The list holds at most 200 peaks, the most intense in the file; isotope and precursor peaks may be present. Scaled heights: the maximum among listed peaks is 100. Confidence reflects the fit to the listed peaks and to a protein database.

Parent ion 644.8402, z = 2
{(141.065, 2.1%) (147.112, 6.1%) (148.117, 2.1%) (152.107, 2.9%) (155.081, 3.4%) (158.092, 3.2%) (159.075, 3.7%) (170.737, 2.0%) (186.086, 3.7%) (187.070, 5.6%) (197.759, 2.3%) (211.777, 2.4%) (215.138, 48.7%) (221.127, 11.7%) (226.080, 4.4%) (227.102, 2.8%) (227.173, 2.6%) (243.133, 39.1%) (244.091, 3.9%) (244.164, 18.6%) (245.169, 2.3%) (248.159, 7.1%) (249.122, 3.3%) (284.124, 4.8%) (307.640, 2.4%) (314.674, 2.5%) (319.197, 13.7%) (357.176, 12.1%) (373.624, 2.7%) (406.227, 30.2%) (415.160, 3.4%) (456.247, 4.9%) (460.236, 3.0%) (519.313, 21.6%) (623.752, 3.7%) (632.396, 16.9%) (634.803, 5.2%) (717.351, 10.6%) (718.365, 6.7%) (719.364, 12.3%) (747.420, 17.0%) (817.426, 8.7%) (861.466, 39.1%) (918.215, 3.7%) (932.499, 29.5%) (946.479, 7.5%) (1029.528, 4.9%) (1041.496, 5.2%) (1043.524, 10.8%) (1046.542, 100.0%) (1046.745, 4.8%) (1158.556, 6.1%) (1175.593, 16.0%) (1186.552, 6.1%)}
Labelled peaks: 1046.542 [y10]; 215.138 [a2]; 243.133 [b2]; 861.466 [y8]; 406.227 [y4]; 932.499 [y9]; 519.313 [y5]; 747.420 [y7]; 632.396 [y6]; 1175.593 [y11]; 319.197 [y3]; 357.176 [b3]; 248.159 [y2]; 1158.556 [y11-NH3]; 147.112 [y1]; 1029.528 [y10-NH3]; 226.080 [int. EN-H2O]; 244.091 [int. EN]; 159.075 [int. SA]; 186.086 [int. NA]; 158.092 [int. NA-CO]; 227.173 [int. LL]; 141.065 [int. SA-H2O]
Ranking: {"LENANDLLSATK": "very high, 99%"}
Molecular formula: C54H93N15O21; Calculated mass: 1287.6670 Da; Neutral mass: 1287.666 Da; Termini: one end was not made by the enzyme; Residues the ladder does not order: none

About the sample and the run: Organism(s): Homo sapiens. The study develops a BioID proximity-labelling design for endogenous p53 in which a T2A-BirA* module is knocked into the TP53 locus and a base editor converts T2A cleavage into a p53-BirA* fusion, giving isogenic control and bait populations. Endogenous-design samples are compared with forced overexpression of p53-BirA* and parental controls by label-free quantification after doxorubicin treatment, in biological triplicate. The sample: strain: HCT116; material: cells; treatment: doxorubicin and biotin; dose: doxorubicin 1 µM; biotin 50 µM; time: 24 h; medium: McCoy's 5A with dialyzed FBS; extract: streptavidin enrichment of biotinylated proteins. Peptides were generated by digestion with trypsin. The instrument was Q Exactive. Fragment peaks have been charge-reduced to 1+ wherever their charge could be determined.